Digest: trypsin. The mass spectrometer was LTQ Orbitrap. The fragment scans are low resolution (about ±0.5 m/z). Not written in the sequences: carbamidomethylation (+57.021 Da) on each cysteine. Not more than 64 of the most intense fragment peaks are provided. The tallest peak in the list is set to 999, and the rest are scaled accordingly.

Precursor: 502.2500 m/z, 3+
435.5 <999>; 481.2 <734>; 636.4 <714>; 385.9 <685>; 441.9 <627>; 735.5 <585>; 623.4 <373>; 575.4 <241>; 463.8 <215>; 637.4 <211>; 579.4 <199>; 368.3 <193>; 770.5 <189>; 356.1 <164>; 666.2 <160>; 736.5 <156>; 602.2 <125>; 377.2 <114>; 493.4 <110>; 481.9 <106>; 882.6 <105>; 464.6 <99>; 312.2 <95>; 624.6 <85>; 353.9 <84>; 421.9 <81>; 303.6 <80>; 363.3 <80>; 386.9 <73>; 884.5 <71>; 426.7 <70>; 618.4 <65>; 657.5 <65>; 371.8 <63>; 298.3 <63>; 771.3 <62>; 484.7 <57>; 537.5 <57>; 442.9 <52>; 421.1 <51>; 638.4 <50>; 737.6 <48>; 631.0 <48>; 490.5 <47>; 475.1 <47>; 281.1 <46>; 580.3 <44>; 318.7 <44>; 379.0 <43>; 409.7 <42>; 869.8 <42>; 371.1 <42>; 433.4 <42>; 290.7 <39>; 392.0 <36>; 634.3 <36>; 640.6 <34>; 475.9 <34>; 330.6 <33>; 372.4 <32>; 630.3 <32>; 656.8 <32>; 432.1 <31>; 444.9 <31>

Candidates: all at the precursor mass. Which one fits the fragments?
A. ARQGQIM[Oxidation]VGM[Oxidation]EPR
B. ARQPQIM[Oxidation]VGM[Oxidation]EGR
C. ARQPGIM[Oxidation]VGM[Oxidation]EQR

Answer: C, ARQPGIM[Oxidation]VGM[Oxidation]EQR. Tally of matched b and y ions: 4 for A, 6 for B and 21 for C.

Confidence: secure, 99%
Annotated peaks:
b8++: 435.5
y5: 636.4
b7++: 385.9
y7++: 441.9
y6: 735.5
b6: 623.4
y10++: 575.4
b9++: 463.8
y5 M+1: 637.4
y4: 579.4
y6++: 368.3
b7: 770.5
b12++: 666.2
y6 M+1: 736.5
b11++: 602.2
b5-NH3: 493.4
y7: 882.6
b6++: 312.2
b6 M+1: 624.6
b7 M+1: 771.3
b10++: 537.5
y4 M+1: 580.3